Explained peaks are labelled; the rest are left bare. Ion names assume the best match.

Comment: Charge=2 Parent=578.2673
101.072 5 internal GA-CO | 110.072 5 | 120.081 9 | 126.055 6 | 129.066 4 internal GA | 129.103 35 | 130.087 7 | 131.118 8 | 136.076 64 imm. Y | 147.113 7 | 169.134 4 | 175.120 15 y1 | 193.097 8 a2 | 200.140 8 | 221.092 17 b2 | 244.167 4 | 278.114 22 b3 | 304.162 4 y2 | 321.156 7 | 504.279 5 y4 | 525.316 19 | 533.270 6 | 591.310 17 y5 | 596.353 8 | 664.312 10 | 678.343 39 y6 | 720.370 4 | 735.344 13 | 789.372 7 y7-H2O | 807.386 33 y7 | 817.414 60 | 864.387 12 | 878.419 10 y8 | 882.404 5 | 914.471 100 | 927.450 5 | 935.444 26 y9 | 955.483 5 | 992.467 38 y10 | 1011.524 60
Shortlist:
  YGGAESSTVER (prob. 0.99)
Modifications: none
Molecular formula: C47H74N14O20
Error: -0.3 ppm
From protein: Non-canonical E2 ubiquitin-conjugating enzyme C-terminal domain-containing protein (Tb11.01.1640, Q383U1)
Species: Trypanosoma brucei
Residues whose order the peaks leave open: T8-V9

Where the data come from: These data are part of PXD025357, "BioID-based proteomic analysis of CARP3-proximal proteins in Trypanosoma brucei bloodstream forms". Species: Trypanosoma brucei. Sample details: material: cells; time: bloodstream form. Proteins were digested with trypsin. MS instrument: Q Exactive. Processing: isotope clusters collapsed and converted to charge 1; other peaks left as measured.